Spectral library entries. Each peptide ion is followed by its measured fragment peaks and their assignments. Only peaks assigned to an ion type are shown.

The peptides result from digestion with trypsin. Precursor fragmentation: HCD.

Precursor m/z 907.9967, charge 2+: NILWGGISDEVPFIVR
159.092 14 imm(W), 171.113 13 int GI
175.119 13 y1, 200.139 78 a2
228.135 74 b2, 229.118 18 int EV
261.159 8 int FI, 341.219 42 b3
631.398 41 y5, 859.505 21 y7
974.533 14 y8, 1061.560 56 y9
1231.673 25 y11, 1288.691 100 y12
1474.772 71 y13, 1587.870 15 y14
Posterior probability: 99%

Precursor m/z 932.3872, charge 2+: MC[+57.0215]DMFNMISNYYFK
264.085 14 a2, 292.081 27 b2
294.184 23 y2, 365.148 12 int SNY
407.106 100 b3, 457.257 15 y3
620.310 18 y4, 734.361 10 y5
782.242 10 b6-NH3, 821.388 57 y6
934.482 26 y7, 1065.524 21 y8
1179.554 39 y9, 1326.629 29 y10
1572.684 16 y12
Posterior probability: 99%

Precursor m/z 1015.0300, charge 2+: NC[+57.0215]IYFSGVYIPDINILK
260.194 15 y2, 275.083 100 b2
388.165 60 b3, 440.217 16 int PDIN
553.302 42 int PDINI, 600.412 22 y5
666.385 20 y12 2+, 812.493 80 y7
925.573 21 y8, 1088.641 28 y9
1331.755 37 y12, 1478.818 18 y13
Posterior probability: 99%